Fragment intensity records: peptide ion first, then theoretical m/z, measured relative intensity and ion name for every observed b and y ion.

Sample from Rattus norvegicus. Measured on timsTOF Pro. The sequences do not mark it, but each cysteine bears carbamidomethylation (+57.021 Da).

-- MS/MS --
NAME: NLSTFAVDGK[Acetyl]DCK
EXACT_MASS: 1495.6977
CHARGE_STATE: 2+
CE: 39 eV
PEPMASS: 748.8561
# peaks
228.134,44 [b2];
307.143,36 [y2];
315.166,46 [b3];
416.214,24 [b4];
422.170,50 [y3];
563.282,23 [b5];
592.276,36 [y4];
634.320,33 [b6];
649.297,100 [y5];
733.388,36 [b7];
764.324,92 [y6];
848.415,26 [b8];
863.393,65 [y7];
934.430,96 [y8];
1081.498,46 [y9];
1182.546,15 [y10];
1269.578,74 [y11]

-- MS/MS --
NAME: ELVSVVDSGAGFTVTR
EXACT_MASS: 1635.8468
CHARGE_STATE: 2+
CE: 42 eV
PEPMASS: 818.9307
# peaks
243.134,100 [b2];
342.202,50 [b3];
375.235,100 [y3];
429.234,42 [b4];
476.283,43 [y4];
528.303,35 [b5];
623.351,33 [y5];
627.371,42 [b6];
680.373,61 [y6];
751.410,39 [y7];
808.431,26 [y8];
829.430,71 [b8];
895.463,82 [y9];
1010.490,98 [y10];
1109.559,97 [y11];
1161.579,34 [b12];
1208.627,31 [y12];
1295.659,28 [y13]

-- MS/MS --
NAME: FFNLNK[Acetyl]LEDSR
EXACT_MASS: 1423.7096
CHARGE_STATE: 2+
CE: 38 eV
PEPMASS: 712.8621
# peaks
262.151,41 [y2];
295.144,34 [b2];
377.178,29 [y3];
409.187,42 [b3];
506.221,57 [y4];
522.271,17 [b4];
619.305,79 [y5];
636.314,40 [b5];
789.410,41 [y6];
806.420,18 [b6];
903.453,100 [y7];
919.504,25 [b7];
1016.537,52 [y8];
1130.580,19 [y9];
1277.648,14 [y10]

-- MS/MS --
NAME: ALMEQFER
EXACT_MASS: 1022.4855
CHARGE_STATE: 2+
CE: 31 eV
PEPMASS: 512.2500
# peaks
316.169,6 [b3];
451.230,15 [y3];
579.289,62 [y4];
708.331,100 [y5];
839.372,70 [y6];
952.456,11 [y7]

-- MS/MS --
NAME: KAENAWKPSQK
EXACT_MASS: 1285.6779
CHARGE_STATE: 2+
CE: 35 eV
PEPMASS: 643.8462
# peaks
362.203,52 [y3];
459.256,100 [y4];
587.351,92 [y5];
700.341,51 [b6];
773.430,57 [y6];
828.436,78 [b7];
844.468,66 [y7];
958.510,24 [y8];
1012.521,63 [b9];
1087.553,44 [y9];
1140.580,12 [b10];
1158.590,43 [y10]

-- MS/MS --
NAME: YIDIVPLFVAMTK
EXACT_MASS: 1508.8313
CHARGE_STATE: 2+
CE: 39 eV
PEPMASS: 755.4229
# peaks
277.155,42 [b2];
379.201,43 [y3];
392.182,75 [b3];
450.238,34 [y4];
505.266,84 [b4];
604.334,71 [b5];
696.375,34 [y6];
809.459,11 [y7];
906.512,100 [y8];
1005.580,11 [y9];
1060.608,8 [b9];
1118.664,54 [y10];
1233.691,54 [y11]

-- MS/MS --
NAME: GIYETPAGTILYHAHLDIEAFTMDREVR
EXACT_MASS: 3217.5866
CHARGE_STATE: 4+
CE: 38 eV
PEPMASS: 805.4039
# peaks
334.176,91 [b3];
463.219,68 [b4];
562.779,55 [y9(2+)];
564.266,100 [b5];
683.843,92 [y11(2+)];
741.356,36 [y12(2+)];
797.898,65 [y13(2+)];
866.428,42 [y14(2+)];
970.476,59 [y16(2+)];
1052.007,38 [y17(2+)];
1053.515,45 [y8];
1116.594,54 [b11];
1165.092,42 [y19(2+)];
1244.126,39 [y21(2+)];
1279.645,29 [y22(2+)];
1328.171,34 [y23(2+)]

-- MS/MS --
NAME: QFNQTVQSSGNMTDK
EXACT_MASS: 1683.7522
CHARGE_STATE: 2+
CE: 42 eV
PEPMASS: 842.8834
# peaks
363.187,72 [y3];
390.177,68 [b3];
494.228,87 [y4];
608.271,81 [y5];
619.283,69 [b5];
752.324,53 [y7];
839.356,93 [y8];
967.415,100 [y9];
1066.483,59 [y10];
1167.531,72 [y11]

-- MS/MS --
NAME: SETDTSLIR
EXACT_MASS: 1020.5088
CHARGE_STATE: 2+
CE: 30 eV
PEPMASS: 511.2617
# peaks
217.082,10 [b2];
288.203,10 [y2];
318.130,8 [b3];
401.287,16 [y3];
433.157,11 [b4];
488.319,40 [y4];
534.204,10 [b5];
589.367,46 [y5];
704.394,37 [y6];
734.320,6 [b7];
805.441,100 [y7];
847.404,7 [b8];
934.484,12 [y8]

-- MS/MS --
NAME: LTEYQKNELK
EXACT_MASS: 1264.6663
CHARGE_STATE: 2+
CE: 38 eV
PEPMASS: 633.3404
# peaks
215.139,59 [b2];
260.197,61 [y2];
344.182,60 [b3];
507.245,16 [b4];
635.304,45 [b5];
877.441,45 [b7];
922.499,82 [y7];
1051.542,100 [y8];
1152.589,52 [y9]

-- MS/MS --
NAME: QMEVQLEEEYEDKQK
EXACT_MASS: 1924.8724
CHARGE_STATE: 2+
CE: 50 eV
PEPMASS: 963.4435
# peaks
260.106,20 [b2];
389.149,95 [b3];
403.266,92 [y3];
488.217,57 [b4];
518.293,64 [y4];
616.276,83 [b5];
647.336,90 [y5];
729.360,67 [b6];
858.403,26 [b7];
939.442,61 [y7];
987.445,63 [b8];
1068.484,100 [y8];
1197.527,41 [y9];
1310.611,74 [y10];
1438.670,40 [y11];
1537.738,67 [y12]

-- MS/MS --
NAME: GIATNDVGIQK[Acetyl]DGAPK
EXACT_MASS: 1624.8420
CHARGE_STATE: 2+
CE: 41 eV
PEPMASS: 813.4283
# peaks
242.150,95 [b3];
244.166,100 [y2];
372.224,59 [y4];
457.241,68 [b5];
487.251,48 [y5];
657.357,61 [y6];
671.336,96 [b7];
728.357,53 [b8];
785.415,50 [y7];
841.441,52 [b9];
898.499,62 [y8];
955.521,70 [y9];
969.500,35 [b10];
1054.589,68 [y10];
1139.605,46 [b11];
1169.616,35 [y11];
1283.659,25 [y12];
1382.691,19 [b14]